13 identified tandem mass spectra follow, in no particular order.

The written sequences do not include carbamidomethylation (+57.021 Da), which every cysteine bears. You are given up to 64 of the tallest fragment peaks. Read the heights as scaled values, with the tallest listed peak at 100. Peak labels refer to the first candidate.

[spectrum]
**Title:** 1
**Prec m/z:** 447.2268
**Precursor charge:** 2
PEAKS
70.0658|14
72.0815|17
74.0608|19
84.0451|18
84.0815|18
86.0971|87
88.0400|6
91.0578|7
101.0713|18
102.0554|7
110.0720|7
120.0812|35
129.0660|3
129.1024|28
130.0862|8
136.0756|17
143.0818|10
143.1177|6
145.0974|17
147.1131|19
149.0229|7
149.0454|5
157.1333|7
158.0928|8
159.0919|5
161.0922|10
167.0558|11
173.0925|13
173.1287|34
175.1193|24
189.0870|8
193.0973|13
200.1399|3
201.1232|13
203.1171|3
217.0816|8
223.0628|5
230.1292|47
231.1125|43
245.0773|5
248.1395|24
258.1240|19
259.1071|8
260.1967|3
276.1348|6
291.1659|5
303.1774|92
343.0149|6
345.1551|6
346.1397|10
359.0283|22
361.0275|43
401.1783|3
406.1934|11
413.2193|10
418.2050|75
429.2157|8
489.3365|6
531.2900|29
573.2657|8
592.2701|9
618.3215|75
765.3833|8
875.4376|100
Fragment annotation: 303.1774: y3 | 86.0971: imm(L/I) | 418.2050: y4 | 618.3215: y6 | 120.0812: imm(F) | 173.1287: int. SL-CO | 531.2900: y5 | 248.1395: a2 | 175.1193: y1 | 258.1240: b2-H2O | 101.0713: a1 | 84.0451: imm(Q-NH3) | 201.1232: int. SL | 346.1397: b3-NH3 | 158.0928: y1-NH3 | 259.1071: b2-NH3 | 573.2657: b5-H2O | 765.3833: y7 | 88.0400: imm(D) | 345.1551: b3-H2O | 276.1348: b2 | 129.0660: int. GA | 401.1783: y4-NH3
Matches:
* QFSLDGAR (confidence 99%)
Modifications: none | Elemental formula: C38H60N12O13 | Matched intensity: 50% | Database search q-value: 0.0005 | Protein: Serine hydroxymethyltransferase (BJF96_g4155, A0A2J8F664) | Organism: Verticillium dahliae | Order taken from the database: G6-A7

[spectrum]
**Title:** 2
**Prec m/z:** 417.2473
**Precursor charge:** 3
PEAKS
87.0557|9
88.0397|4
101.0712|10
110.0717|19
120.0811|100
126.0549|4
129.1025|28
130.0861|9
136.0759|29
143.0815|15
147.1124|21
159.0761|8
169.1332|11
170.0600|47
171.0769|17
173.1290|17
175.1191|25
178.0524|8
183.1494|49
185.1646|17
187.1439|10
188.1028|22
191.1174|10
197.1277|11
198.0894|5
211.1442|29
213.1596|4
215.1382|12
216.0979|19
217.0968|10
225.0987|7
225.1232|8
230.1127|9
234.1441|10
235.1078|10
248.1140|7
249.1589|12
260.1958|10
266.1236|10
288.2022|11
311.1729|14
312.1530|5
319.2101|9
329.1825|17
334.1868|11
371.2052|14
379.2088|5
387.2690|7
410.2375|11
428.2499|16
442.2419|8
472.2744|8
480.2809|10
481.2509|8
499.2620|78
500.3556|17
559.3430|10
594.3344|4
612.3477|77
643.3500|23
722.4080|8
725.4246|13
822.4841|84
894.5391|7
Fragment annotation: 822.4841: y8 | 499.2620: y5 | 612.3477: y6 | 183.1494: int. PI-CO | 211.1442: int. PI | 129.1025: y1-H2O | 188.1028: a2 | 147.1124: y1 | 110.0717: imm(H) | 216.0979: b2 | 185.1646: int. LV-CO | 329.1825: b3 | 428.2499: b4 | 311.1729: b3-H2O | 371.2052: y3 | 725.4246: y7 | 215.1382: int. TL | 410.2375: b4-H2O | 169.1332: int. VP-CO | 197.1277: int. VP | 234.1441: y2 | 559.3430: y11-H2O++ | 187.1439: int. TL-CO | 266.1236: int. GAH | 87.0557: a1 | 130.0861: y1-NH3 | 442.2419: y4 | 481.2509: y5-H2O | 225.0987: int. HS | 312.1530: b3-NH3 | 198.0894: b2-H2O | 379.2088: int. IGAH | 594.3344: y6-H2O | 213.1596: int. LV
Matches:
* NTLVPIIGAHSK (confidence 99%)
Modifications: none | Elemental formula: C56H96N16O16 | Matched intensity: 59% | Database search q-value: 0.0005 | Protein: Eukaryotic translation initiation factor 3 subunit J (HCR1, A0A2J8DPJ3) | Organism: Verticillium dahliae | Order taken from the database: N1-T2

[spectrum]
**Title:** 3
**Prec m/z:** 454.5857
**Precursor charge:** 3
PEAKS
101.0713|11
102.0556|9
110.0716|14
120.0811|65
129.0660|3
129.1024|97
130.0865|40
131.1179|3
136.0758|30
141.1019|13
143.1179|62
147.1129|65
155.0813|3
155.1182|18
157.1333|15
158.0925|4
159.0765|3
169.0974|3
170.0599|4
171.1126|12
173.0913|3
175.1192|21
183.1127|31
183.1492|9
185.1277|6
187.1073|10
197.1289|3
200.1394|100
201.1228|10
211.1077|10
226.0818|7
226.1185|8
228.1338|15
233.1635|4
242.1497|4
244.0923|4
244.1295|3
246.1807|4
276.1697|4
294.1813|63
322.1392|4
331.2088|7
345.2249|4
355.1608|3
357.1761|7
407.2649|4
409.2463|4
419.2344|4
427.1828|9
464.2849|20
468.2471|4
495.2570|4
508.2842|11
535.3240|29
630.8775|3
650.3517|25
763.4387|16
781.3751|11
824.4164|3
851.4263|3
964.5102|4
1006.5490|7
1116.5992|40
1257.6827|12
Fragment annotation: 200.1394: a2 | 129.1024: y1-H2O | 147.1129: y1 | 120.0811: imm(F) | 294.1813: y2 | 143.1179: int. GI-CO | 130.0865: y1-NH3 | 1116.5992: y10-H2O | 535.3240: y5 | 650.3517: y6 | 464.2849: y4 | 763.4387: y7 | 228.1338: b2 | 171.1126: int. GI | 101.0713: imm(Q) | 211.1077: b2-NH3 | 1006.5490: y9 | 357.1761: int. LQD | 276.1697: y2-H2O | 244.0923: int. QD | 407.2649: y3 | 242.1497: int. LQ | 244.1295: int. DK | 129.0660: int. AG
Matches:
* NLQDKLDAGIFK (confidence 99%)
Modifications: none | Elemental formula: C61H100N16O19 | Matched intensity: 68% | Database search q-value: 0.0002 | Protein: YCII-related domain-containing protein (BJF96_g2628, A0A2J8DCP0) | Organism: Verticillium dahliae | Order taken from the database: N1-L2, D4-K5

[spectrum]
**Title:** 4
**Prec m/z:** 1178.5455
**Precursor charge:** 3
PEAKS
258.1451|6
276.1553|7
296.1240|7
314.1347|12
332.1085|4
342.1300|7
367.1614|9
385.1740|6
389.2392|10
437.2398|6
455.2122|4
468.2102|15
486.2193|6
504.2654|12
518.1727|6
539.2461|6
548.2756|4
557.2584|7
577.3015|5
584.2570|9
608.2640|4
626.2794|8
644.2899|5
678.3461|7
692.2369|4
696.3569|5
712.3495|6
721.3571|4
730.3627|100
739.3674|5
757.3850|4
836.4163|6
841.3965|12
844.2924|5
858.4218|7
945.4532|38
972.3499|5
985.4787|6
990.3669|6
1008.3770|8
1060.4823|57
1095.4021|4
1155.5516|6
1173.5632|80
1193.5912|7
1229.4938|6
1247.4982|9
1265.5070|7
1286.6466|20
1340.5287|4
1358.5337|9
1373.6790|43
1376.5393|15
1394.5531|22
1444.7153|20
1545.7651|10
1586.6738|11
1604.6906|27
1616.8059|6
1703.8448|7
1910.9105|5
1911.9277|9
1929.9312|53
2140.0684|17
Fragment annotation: 730.3627: y6 | 1173.5632: y10 | 1060.4823: y9 | 1929.9312: y18 | 1373.6790: y12 | 945.4532: y8 | 1604.6906: b16 | 1394.5531: b14 | 1286.6466: y11 | 1444.7153: y13 | 2140.0684: y20 | 1376.5393: b14-H2O | 504.2654: y4 | 314.1347: int. PES | 841.3965: y7-NH3 | 1586.6738: b16-H2O | 389.2392: y3 | 1545.7651: y14 | 1911.9277: y18-H2O | 1247.4982: b13-H2O | 584.2570: int. PEDLE | 1008.3770: b10 | 342.1300: int. PED | 1265.5070: b13 | 858.4218: y7 | 296.1240: int. PES-H2O | 1703.8448: y16 | 276.1553: y2 | 557.2584: int. PESATA | 518.1727: b5 | 990.3669: b10-H2O | 1616.8059: y15 | 712.3495: y6-H2O | 486.2193: int. PESAT | 1155.5516: y10-H2O | 258.1451: y2-H2O | 385.1740: int. PESA | 437.2398: int. EPLP | 692.2369: b7 | 1095.4021: b11 | 332.1085: b3 | 455.2122: int. PEDL
Matches:
* TDDADSSSTQSGLEPLPESATASILDSQPEDLEK (confidence 99%)
Modifications: none | Elemental formula: C145H233N37O65 | Matched intensity: 84% | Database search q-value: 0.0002 | Protein: UDP-N-acetylglucosamine diphosphorylase (BJF96_g807, A0A2J8F5S4) | Organism: Verticillium dahliae | Order taken from the database: T1-D3, A4-D5, S8-Q10, G12-L13, P15-L16, P17-E18, P29-E30, E33-K34

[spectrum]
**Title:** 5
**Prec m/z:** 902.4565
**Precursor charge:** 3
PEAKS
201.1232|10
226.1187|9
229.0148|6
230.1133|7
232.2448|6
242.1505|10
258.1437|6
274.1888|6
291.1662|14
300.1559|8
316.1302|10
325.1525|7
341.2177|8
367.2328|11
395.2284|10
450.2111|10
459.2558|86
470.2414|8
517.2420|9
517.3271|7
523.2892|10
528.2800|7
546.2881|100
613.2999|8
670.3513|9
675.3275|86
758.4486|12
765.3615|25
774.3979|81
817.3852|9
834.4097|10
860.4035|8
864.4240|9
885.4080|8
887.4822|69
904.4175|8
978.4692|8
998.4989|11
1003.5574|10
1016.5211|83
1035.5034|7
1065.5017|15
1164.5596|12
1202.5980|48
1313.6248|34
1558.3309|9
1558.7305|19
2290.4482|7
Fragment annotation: 546.2881: y6 | 675.3275: y7 | 459.2558: y5 | 1016.5211: y10 | 774.3979: y8 | 887.4822: y9 | 1202.5980: y11 | 1313.6248: y12-NH3 | 1558.7305: y14 | 291.1662: y3 | 998.4989: y10-H2O | 201.1232: int. LS | 316.1302: int. WE | 834.4097: b7 | 817.3852: b7-NH3 | 226.1187: int. PAG | 904.4175: b8-NH3 | 341.2177: int. LLN | 528.2800: y6-H2O
Matches:
* WSNGYLLSLLNNQWELVESPAGSK (confidence 90%)
Modifications: none | Elemental formula: C123H185N31O38 | Matched intensity: 72% | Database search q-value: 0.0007 | Protein: Catalase-peroxidase (katG, A0AA44WD45) | Organism: Verticillium dahliae | Order taken from the database: W1-L7, S8-L10, N11-Q13, P20-A21, G22-K24

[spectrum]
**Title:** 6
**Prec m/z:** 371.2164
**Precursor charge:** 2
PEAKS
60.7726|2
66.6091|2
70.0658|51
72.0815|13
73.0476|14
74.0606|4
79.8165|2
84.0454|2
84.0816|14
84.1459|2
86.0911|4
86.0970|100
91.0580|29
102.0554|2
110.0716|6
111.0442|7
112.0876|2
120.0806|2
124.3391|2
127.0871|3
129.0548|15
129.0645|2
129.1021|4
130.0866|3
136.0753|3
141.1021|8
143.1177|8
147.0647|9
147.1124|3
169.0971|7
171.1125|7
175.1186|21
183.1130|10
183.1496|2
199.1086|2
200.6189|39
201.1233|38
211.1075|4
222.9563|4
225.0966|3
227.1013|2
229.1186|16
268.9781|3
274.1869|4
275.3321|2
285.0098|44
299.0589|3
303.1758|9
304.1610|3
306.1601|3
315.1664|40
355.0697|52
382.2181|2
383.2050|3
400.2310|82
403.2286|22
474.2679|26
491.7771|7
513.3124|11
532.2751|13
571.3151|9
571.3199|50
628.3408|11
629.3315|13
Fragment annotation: 86.0970: imm(L/I) | 70.0658: imm(P) | 571.3199: y5 | 474.2679: y4 | 403.2286: y3 | 175.1186: y1 | 72.0815: imm(V) | 628.3408: y6 | 143.1177: a2 | 171.1125: b2 | 306.1601: y6-NH3++ | 304.1610: y2 | 112.0876: imm(R-NH3) | 102.0554: imm(E) | 84.0454: imm(E-H2O)
Matches:
* LGPAVER (confidence 95%)
Modifications: none | Elemental formula: C32H56N10O10 | Matched intensity: 36% | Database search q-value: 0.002 | Order taken from the database: none

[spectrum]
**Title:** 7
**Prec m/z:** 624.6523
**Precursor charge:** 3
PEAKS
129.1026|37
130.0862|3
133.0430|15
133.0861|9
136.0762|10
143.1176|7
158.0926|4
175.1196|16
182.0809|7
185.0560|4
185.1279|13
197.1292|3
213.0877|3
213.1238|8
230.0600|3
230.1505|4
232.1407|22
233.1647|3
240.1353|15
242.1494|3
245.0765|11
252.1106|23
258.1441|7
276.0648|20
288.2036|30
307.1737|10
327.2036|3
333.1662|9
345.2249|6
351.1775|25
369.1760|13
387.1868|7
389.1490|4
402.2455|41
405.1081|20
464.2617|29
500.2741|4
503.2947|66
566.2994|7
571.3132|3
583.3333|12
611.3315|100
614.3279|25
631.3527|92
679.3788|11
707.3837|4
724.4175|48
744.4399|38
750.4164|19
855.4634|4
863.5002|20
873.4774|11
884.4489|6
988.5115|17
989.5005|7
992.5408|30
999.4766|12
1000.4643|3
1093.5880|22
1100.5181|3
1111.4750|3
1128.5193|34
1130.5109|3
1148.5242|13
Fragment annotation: 611.3315: b5 | 631.3527: y6 | 503.2947: y5 | 724.4175: b6 | 402.2455: y4 | 744.4399: y7 | 1128.5193: b9 | 464.2617: b4 | 351.1775: b3 | 614.3279: y6-NH3 | 252.1106: b2 | 232.1407: y2 | 405.1081: int. CDE | 276.0648: int. CD | 988.5115: y9 | 175.1196: y1 | 133.0430: imm(C(cam)) | 1148.5242: y10 | 999.4766: b8 | 583.3333: a5 | 245.0765: int. DE | 873.4774: y8 | 307.1737: y6-H2O++ | 333.1662: b3-H2O | 345.2249: y3 | 884.4489: b7 | 389.1490: int. ICD | 707.3837: b6-NH3 | 855.4634: y8-H2O | 158.0926: y1-NH3 | 242.1494: int. IQ | 1100.5181: a9 | 327.2036: int. NVL | 1111.4750: b9-NH3
Matches:
* HNVLFICDEIQTGIGR (confidence 99%)
Modifications: only the fixed ones | Elemental formula: C81H130N24O25S | Matched intensity: 70% | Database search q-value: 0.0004 | Protein: Ornithine aminotransferase (BJF96_g1823, A0A2J8F4Y4) | Organism: Verticillium dahliae | Order taken from the database: H1-N2

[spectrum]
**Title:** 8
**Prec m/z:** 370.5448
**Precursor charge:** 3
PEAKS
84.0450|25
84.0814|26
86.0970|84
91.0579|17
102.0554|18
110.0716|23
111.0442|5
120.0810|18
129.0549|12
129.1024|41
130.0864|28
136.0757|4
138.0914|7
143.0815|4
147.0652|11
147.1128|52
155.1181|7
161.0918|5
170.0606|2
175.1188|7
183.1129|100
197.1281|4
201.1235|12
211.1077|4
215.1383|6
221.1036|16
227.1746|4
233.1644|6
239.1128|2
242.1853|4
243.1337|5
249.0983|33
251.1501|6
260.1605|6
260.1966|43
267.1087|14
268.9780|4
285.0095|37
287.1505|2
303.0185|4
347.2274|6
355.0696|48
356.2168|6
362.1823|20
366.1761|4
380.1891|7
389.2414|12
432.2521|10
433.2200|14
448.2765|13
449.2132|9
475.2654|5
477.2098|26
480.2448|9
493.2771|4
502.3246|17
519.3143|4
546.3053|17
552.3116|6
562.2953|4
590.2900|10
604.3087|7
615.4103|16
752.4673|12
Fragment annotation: 86.0970: imm(L/I) | 147.1128: y1 | 260.1966: y2 | 129.1024: y1-H2O | 130.0864: y1-NH3 | 84.0814: imm(K-NH3) | 477.2098: b4-H2O | 84.0450: imm(E-H2O) | 110.0716: imm(H) | 102.0554: a1 | 502.3246: y4 | 615.4103: y5 | 389.2414: y3 | 752.4673: y6 | 201.1235: a2 | 432.2521: y7-H2O++ | 590.2900: b5-H2O | 356.2168: int. LLE | 493.2771: int. EHLL | 211.1077: b2-H2O | 366.1761: int. VEH | 242.1853: y2-H2O | 239.1128: b4-H2O++
Matches:
* EVEHLLELK (confidence 99%)
Modifications: none | Elemental formula: C50H84N12O16 | Matched intensity: 48% | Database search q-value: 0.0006 | Order taken from the database: E1-E3

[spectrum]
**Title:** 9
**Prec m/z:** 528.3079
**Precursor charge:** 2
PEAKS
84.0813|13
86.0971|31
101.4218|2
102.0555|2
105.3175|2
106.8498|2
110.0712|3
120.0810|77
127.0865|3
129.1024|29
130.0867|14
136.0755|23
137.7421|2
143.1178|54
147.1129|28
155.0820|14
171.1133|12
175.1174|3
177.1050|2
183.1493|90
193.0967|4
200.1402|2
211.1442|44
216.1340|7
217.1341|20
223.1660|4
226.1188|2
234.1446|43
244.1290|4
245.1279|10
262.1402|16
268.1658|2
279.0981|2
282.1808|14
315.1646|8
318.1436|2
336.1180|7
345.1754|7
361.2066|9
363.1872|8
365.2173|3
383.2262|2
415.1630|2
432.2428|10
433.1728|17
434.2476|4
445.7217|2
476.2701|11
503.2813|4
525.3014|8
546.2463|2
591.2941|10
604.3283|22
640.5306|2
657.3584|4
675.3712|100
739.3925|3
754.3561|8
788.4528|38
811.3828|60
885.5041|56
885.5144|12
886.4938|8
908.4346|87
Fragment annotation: 675.3712: y7 | 885.5041: y9 | 143.1178: a2 | 788.4528: y8 | 86.0971: imm(L/I) | 129.1024: y1-H2O | 147.1129: y1 | 604.3283: y6 | 262.1402: y2 | 130.0867: y1-NH3 | 282.1808: int. PLA | 84.0813: imm(K-NH3) | 171.1133: b2 | 432.2428: y4 | 361.2066: y3 | 525.3014: int. PLATAA | 315.1646: int. ATAA | 244.1290: y2-H2O | 503.2813: y5 | 434.2476: y9-H2O++ | 657.3584: y7-H2O | 268.1658: b3 | 383.2262: int. PLAT
Matches:
* GIPLATAAVDK (confidence 99%)
Modifications: none | Elemental formula: C47H82N12O15 | Matched intensity: 44% | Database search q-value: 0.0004 | Protein: Orotate phosphoribosyltransferase (BJF96_g144, A0A2J8CHD8) | Organism: Verticillium dahliae | Order taken from the database: G1-I2

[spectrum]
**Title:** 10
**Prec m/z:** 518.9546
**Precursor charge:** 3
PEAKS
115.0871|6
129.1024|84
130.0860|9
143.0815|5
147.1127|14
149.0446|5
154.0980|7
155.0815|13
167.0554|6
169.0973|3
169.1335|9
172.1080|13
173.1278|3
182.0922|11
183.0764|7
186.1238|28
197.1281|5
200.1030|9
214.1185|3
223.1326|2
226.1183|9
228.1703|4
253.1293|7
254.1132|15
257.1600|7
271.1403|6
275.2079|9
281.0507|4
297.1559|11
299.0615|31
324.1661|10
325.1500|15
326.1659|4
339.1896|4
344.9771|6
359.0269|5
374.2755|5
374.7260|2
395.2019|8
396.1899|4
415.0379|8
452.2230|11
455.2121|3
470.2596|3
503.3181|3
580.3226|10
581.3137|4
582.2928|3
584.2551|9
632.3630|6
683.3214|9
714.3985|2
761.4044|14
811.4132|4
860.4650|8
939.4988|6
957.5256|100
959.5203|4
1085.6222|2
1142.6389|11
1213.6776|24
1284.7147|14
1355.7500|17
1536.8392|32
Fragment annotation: 957.5256: y8 | 129.1024: y1-H2O | 186.1238: int. GK | 1213.6776: y11 | 1355.7500: y13 | 254.1132: b3-NH3 | 325.1500: b4-NH3 | 1284.7147: y12 | 147.1127: y1 | 761.4044: y6 | 172.1080: a2 | 452.2230: b6-H2O | 182.0922: b2-H2O | 1142.6389: y10 | 580.3226: b7-H2O | 324.1661: b4-H2O | 169.1335: int. PV-CO | 584.2551: int. PVEEE | 275.2079: y2 | 683.3214: int. PVEEEV | 130.0860: y1-NH3 | 200.1030: b2 | 395.2019: b5-H2O | 860.4650: y7 | 257.1600: int. AGK | 253.1293: b3-H2O | 183.0764: b2-NH3 | 632.3630: y5 | 271.1403: b3 | 115.0871: int. AA-CO | 374.2755: y3 | 197.1281: int. PV | 143.0815: int. AA | 228.1703: int. VK | 339.1896: b8-H2O++ | 396.1899: b5-NH3 | 214.1185: int. AAA | 503.3181: y4 | 582.2928: b12-H2O++ | 470.2596: y8-H2O++ | 455.2121: int. PVEE | 1085.6222: y9
Matches:
* QAAAAGKPVEEEVKK (confidence 99%)
Modifications: none | Elemental formula: C67H115N19O23 | Matched intensity: 76% | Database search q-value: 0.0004 | Order taken from the database: Q1-A2

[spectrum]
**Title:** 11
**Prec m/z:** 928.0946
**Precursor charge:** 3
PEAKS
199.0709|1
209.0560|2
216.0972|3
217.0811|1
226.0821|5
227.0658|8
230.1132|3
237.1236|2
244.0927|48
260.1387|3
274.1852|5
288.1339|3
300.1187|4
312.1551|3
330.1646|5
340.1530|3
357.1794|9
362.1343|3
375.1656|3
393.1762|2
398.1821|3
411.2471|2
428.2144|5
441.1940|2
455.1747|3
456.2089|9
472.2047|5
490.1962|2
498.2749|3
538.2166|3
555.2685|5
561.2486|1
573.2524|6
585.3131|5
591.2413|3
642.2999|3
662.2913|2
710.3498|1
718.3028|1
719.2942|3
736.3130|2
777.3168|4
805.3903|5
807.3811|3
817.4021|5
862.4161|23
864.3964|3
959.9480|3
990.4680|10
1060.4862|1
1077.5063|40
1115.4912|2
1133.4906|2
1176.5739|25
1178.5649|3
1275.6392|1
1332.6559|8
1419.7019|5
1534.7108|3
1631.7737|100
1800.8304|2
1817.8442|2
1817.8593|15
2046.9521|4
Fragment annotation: 1631.7737: y16 | 244.0927: b2 | 1077.5063: y10 | 1176.5739: y11 | 862.4161: y8 | 1817.8593: y17 | 990.4680: y9 | 456.2089: int. PDSGV | 357.1794: b3 | 227.0658: b2-NH3 | 1332.6559: y13 | 573.2524: b5 | 472.2047: b4 | 1419.7019: y14 | 330.1646: int. LDT | 226.0821: b2-H2O | 585.3131: y5 | 805.3903: y7 | 274.1852: y2 | 2046.9521: y20 | 300.1187: int. PDS | 455.1747: b4-NH3 | 260.1387: int. TW-CO | 340.1530: b3-NH3 | 498.2749: y4 | 230.1132: int. GAT | 288.1339: int. TW | 807.3811: y16-H2O++ | 216.0972: a2 | 959.9480: y18++ | 1534.7108: y15 | 312.1551: int. LDT-H2O | 719.2942: b6-NH3 | 393.1762: int. TYGA | 1133.4906: b10-H2O | 736.3130: b6 | 411.2471: y3 | 1800.8304: y17-NH3 | 217.0811: int. DT | 199.0709: int. DT-H2O | 1275.6392: y12 | 718.3028: b6-H2O | 710.3498: y14++ | 1060.4862: y10-NH3
Matches:
* DQLDTYGATWPDSGVVSQGGYSSHVR (confidence 99%)
Modifications: none | Elemental formula: C120H176N34O43 | Matched intensity: 88% | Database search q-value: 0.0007 | Order taken from the database: D1-Q2, G7-A8, G20-Y21, V25-R26

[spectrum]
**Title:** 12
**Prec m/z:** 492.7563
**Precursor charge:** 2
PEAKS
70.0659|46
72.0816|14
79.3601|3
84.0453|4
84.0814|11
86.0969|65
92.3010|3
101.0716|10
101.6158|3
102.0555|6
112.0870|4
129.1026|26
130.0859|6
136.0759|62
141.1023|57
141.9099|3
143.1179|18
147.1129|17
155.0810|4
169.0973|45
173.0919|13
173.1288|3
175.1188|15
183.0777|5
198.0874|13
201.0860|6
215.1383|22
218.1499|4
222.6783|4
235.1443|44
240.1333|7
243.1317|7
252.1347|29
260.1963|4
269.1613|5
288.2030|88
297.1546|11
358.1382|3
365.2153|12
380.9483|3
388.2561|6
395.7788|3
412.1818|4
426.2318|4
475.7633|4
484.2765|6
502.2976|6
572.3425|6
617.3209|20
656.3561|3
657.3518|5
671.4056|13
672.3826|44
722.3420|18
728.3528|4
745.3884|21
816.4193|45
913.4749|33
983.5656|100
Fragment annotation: 288.2030: y2 | 86.0969: imm(L/I) | 141.1023: a2 | 70.0659: imm(P) | 816.4193: y7 | 169.0973: b2 | 913.4749: y8 | 745.3884: y6 | 617.3209: y5 | 175.1188: y1 | 72.0816: imm(V) | 297.1546: int. PAQ | 101.0716: imm(Q) | 240.1333: b3 | 502.2976: y4 | 412.1818: int. PAQD | 112.0870: imm(R-NH3) | 84.0453: imm(Q-NH3) | 728.3528: y6-NH3
Matches:
* APAQDVDLR (confidence 90%)
Modifications: none | Elemental formula: C41H69N13O15 | Matched intensity: 48% | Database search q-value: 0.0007 | Protein: Coatomer subunit zeta (BJF96_g1971, A0A2J8E4T5) | Organism: Verticillium dahliae | Order taken from the database: V6-D7

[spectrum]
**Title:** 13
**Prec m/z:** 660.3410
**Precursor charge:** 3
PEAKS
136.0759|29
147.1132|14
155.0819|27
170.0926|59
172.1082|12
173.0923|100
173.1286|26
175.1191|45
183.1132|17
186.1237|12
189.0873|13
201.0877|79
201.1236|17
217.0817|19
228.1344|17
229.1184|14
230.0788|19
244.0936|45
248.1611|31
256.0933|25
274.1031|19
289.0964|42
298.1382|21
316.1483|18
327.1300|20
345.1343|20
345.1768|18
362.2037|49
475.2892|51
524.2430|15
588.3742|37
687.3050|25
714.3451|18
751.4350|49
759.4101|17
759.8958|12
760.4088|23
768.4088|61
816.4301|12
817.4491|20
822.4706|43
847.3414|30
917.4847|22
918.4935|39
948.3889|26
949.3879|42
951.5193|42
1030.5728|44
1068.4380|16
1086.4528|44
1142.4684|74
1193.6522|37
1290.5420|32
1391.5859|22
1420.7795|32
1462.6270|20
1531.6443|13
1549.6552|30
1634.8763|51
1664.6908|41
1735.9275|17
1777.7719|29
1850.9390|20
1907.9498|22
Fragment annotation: 173.0923: y3-NH3++ | 201.0877: int. EA | 768.4088: y13++ | 475.2892: y4 | 1634.8763: y14 | 362.2037: y3 | 751.4350: y6 | 244.0936: b3 | 822.4706: y7 | 951.5193: y8 | 1193.6522: y10 | 588.3742: y5 | 1420.7795: y12 | 248.1611: y2 | 136.0759: imm(Y) | 173.1286: int. TV-CO | 256.0933: int. GDT-H2O | 1907.9498: y17 | 298.1382: int. DTV-H2O | 327.1300: b4-H2O | 1850.9390: y16 | 230.0788: int. DN | 274.1031: int. GDT | 217.0817: int. DT | 345.1768: y3-NH3 | 316.1483: int. DTV | 201.1236: int. TV | 228.1344: int. NL | 759.4101: y13-H2O++ | 1735.9275: y15 | 183.1132: int. TV-H2O | 147.1132: y1 | 189.0873: int. DT-CO | 759.8958: y13-NH3++
Matches:
* AGDTVDNLNKEAYLLNTK (confidence 99%)
Modifications: none | Elemental formula: C85H139N23O31 | Matched intensity: 55% | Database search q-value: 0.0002 | Protein: Peptide hydrolase (BJF96_g2107, A0A2J8CBT3) | Organism: Verticillium dahliae | Order taken from the database: N7-L8, N9-K10

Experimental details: This sample is of Verticillium dahliae JR2 origin. Enzyme used for proteolysis: trypsin. Instrument | Q Exactive HF. The peak lists were processed by MaxQuant, which moves fragments of known charge to their 1+ m/z.